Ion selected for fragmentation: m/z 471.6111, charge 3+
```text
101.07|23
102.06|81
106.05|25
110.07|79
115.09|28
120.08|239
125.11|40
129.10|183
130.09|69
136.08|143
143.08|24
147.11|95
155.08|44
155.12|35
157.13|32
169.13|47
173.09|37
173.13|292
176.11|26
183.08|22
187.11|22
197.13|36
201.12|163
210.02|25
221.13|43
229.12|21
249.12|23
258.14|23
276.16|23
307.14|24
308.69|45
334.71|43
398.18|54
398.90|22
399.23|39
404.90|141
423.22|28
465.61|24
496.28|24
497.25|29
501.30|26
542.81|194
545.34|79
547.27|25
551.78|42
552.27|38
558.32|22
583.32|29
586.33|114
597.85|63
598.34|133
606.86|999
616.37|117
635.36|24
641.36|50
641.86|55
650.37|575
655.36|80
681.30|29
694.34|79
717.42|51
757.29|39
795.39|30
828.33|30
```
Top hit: LSPRELTALREK
Estimated probability: 0.99
Mass error: -2.3 ppm
Bonds covered: 9 of 11
Protein: Microtubule-actin cross-linking factor 1, isoforms 1/2/3/4/5 (MACF1, Q9UPN3)
Position in protein: 3691-3702
Ion assignments: 102.06 is immonium E, 129.10 is y1-18, 130.09 is y1-17, 147.11 is y1, 155.08 is int(TA-18), 173.09 is int(TA), 173.13 is a2, 201.12 is b2, 258.14 is y2-18, 276.16 is y2, 308.69 is y5(2+), 399.23 is b7(2+), 404.90 is y10(3+), 465.61 is precursor-18(3+), 496.28 is int(PREL), 545.34 is y4, 558.32 is y9(2+), 583.32 is b5, 597.85 is y10-18(2+), 598.34 is y10-17(2+), 606.86 is y10(2+), 616.37 is y5, 641.36 is y11-18(2+), 641.86 is y11-17(2+), 650.37 is y11(2+), 717.42 is y6

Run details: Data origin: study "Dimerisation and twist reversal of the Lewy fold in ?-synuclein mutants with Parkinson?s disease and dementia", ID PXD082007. The biological material was derived from Homo sapiens. The sample: material: brain; extract: sarkosyl-insoluble fraction; method: label-free LC-MS/MS, Q Exactive Plus. Digestion enzyme: trypsin. Note that fragmentation was by HCD.